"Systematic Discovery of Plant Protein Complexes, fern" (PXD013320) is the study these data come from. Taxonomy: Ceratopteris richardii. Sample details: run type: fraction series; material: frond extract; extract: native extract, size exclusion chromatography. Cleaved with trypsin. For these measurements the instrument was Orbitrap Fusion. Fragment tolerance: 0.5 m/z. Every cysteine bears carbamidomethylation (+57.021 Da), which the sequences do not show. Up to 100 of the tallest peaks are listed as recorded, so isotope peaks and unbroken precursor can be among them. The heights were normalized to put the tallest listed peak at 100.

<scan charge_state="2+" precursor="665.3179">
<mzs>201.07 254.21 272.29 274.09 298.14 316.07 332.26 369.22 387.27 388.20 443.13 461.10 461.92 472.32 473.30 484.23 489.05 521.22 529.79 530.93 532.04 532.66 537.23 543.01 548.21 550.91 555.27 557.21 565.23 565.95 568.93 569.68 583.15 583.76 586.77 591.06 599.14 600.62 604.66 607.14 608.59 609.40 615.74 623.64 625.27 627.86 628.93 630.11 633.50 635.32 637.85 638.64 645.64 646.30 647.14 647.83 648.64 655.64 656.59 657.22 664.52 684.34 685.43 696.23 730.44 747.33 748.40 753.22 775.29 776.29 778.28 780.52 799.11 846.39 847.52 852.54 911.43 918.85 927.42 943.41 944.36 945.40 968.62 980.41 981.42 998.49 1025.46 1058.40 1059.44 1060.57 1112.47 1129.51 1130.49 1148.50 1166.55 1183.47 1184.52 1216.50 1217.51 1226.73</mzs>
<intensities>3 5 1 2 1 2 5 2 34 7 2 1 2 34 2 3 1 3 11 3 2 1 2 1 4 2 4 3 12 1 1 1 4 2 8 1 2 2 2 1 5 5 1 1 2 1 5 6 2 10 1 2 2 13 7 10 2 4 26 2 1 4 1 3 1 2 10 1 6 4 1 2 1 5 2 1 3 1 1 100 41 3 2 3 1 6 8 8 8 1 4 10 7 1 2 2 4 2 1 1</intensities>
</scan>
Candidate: LSADPAENAENAK 99%
Monoisotopic mass: 1328.6208 Da | Mass error: +0.3 ppm | Intensity explained: 64% | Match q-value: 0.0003 | From protein: AIG1-type G domain-containing protein (KP509_01G052900, A0A8T2VGX8) | Measured neutral mass: 1328.621 Da | Order not shown by the fragments: N8-E10, N11-K13
Annotated peaks: y9 (943.41); y9 isotope (944.36); y9 2+ (472.32); b4 (387.27); prec-H2O 2+ (656.59); y6 (646.30); y11 2+ (565.23); y10 2+ (529.79); y11 (1129.51); y10 (1058.40); y6 isotope (647.14); y11 isotope (1130.49); b10 (998.49); y7 (775.29); y3 (332.26); b3-H2O (254.21); y8 (846.39); b7 (684.34); b6 (555.27); b5 (484.23); b10-H2O (980.41); b4-H2O (369.22); y12 (1216.50); b6-H2O (537.23); y8 isotope (847.52); y12 isotope (1217.51); b7 isotope (685.43)